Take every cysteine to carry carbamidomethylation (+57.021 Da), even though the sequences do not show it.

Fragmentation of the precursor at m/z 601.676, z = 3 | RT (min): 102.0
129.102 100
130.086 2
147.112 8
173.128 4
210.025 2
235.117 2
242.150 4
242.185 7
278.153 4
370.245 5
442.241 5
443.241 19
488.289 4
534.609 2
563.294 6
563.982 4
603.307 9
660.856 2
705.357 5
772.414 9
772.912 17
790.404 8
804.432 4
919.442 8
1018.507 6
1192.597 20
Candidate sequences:
- IKQLKPYQVNAELMK | 0.99
Modified residues: none; Calculated monoisotopic mass: 1802.0124 Da; Backbone bonds with an ion: 9 of 14; Measured neutral mass: 1802.006 Da; Order not shown by the fragments: P6-Q8, N10-L13
Matched peaks:
* 147.112 = y1
* 278.153 = y2
* 705.357 = y6
* 804.432 = y7
* 1192.597 = y10
* 660.856 = y11 2+
* 563.982 = y14 3+
* 242.185 = b2
* 370.245 = b3
* 129.102 = y1-H2O
* 130.086 = y1-NH3
* 772.414 = y13-H2O 2+
* 772.912 = y13-NH3 2+

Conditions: Species: Pseudomonas putida KT2440. enzyme=trypsin. The measurements were made on LTQ Orbitrap XL.